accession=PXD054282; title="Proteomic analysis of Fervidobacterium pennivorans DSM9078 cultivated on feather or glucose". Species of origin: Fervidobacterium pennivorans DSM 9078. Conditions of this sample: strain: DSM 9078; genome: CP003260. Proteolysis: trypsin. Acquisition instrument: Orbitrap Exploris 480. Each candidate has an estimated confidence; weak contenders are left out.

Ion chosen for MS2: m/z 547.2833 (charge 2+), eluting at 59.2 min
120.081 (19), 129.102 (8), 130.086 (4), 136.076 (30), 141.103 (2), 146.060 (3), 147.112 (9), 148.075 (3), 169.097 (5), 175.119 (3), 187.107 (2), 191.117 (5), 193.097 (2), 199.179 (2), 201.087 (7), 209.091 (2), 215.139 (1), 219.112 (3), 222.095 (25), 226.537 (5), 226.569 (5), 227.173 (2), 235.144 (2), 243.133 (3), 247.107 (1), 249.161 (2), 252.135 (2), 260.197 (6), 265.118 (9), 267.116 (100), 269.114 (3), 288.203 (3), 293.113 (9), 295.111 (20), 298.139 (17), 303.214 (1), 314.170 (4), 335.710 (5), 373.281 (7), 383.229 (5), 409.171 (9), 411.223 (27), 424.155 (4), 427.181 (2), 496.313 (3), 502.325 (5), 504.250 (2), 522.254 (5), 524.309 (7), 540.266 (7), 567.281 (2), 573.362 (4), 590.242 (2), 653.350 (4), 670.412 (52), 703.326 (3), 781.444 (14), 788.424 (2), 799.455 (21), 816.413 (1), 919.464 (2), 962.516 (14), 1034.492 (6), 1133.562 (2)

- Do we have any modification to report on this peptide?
  No, none.

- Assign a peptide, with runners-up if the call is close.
  MYEPAELIK, probability 99%

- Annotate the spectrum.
  129.10,y1-H2O
130.09,y1-NH3
136.08,immonium Y
141.10,int(PA-CO)
147.11,y1
169.10,int(PA)
201.09,int(AE)
215.14,int(EL-CO)
243.13,int(EL)
260.20,y2
265.12,int(YE-CO)
267.12,a2
293.11,int(YE)
295.11,b2
298.14,int(EPA)
314.17,int(AEL)
335.71,y6²⁺
373.28,y3
411.22,int(PAEL)
424.16,b3
427.18,int(EPAE)
502.33,y4
524.31,int(PAELI)
573.36,y5
670.41,y6
781.44,y7-H2O
799.46,y7
962.52,y8

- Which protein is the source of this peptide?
  Metal-dependent carboxypeptidase (Ferpe_0864, H9UBT5), residues 453 to 461.

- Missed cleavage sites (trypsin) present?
  No missed cleavages.

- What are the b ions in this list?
  b2 and b3.